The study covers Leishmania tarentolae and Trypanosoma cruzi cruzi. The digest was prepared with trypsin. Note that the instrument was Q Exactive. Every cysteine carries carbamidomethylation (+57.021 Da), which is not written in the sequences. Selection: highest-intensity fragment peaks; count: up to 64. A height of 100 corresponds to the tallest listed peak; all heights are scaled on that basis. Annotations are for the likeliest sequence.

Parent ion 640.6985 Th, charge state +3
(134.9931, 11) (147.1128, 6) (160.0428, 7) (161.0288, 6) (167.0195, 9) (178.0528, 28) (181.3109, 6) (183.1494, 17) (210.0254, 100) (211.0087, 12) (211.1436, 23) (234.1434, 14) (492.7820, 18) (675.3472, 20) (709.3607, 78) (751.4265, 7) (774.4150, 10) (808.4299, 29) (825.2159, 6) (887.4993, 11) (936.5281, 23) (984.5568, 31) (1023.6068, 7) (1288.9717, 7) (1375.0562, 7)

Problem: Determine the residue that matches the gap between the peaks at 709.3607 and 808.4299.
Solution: Observed difference: 99.0692. Matching residue: valine (V). Residue mass: 99.0684.

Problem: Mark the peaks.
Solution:
* 147.1128 = y1
* 183.1494 = int PL-CO
* 211.1436 = int PL
* 234.1434 = y2
* 492.7820 = y8(2+)
* 675.3472 = y5
* 709.3607 = b6
* 774.4150 = y6
* 808.4299 = b7
* 887.4993 = y7
* 936.5281 = b8
* 984.5568 = y8

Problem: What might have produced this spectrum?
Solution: (-17.03)-QVVRQDVKPLVFFFSK (99%)